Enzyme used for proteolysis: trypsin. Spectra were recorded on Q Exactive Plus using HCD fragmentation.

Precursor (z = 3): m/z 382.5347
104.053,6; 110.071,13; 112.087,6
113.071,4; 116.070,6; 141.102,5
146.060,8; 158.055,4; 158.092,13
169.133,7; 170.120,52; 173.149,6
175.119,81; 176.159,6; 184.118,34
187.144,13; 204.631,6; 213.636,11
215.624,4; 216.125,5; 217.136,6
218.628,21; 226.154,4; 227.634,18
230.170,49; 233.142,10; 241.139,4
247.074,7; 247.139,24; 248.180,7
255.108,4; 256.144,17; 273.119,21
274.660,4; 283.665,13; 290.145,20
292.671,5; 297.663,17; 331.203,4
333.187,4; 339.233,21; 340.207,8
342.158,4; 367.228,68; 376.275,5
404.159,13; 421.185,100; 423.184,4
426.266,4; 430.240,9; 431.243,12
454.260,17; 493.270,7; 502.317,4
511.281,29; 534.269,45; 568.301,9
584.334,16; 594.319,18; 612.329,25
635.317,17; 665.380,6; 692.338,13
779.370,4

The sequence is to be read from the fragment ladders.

The precursor has m/z 382.5347 and charge 3+, which gives a neutral mass of 1144.582 Da.

Take water plus a proton (19.018) as the start and read the y series from the C-terminus:
y1 175.119: +156.101 = R
y2 290.145: +115.026 = D
y3 421.185: +131.040 = M
y4 534.269: +113.084 = L/I
y5 635.317: +101.048 = T
y6 692.338: +57.021 = G
y7 779.370: +87.032 = S
What remains between the final y ion and the whole peptide (MH+)? 366.22 = H with the terminal +229.16

b ladder, read from the N-terminal end, beginning with a proton (1.007):
b1 367.228: +366.221 = H with the terminal +229.16
b2 454.260: +87.032 = S
b3 511.281: +57.021 = G
b4 612.329: +101.048 = T

Assigned peptide (tmt)-HSGTIMDR, theoretical mass 1144.586 Da. The masses do not tell L from I, so that choice is not read from the ladders.

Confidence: 0.99
Peak assignments:
- immonium M, 104.05
- immonium H, 110.07
- immonium R-NH3, 112.09
- y1-NH3, 158.09
- y1, 175.12
- b1^2, 184.12
- b2-H2O^2, 218.63
- b2^2, 227.63
- tag ion, 230.17
- int(MD), 247.07
- b3-H2O^2, 247.14
- b3^2, 256.14
- y2-NH3, 273.12
- y2, 290.15
- b4-H2O^2, 297.66
- a1, 339.23
- b1, 367.23
- y3-NH3, 404.16
- y3, 421.19
- a2, 426.27
- b2, 454.26
- b3-H2O, 493.27
- b3, 511.28
- y4, 534.27
- a4, 584.33
- b4-H2O, 594.32
- b4, 612.33
- y5, 635.32
- y6, 692.34
- y7, 779.37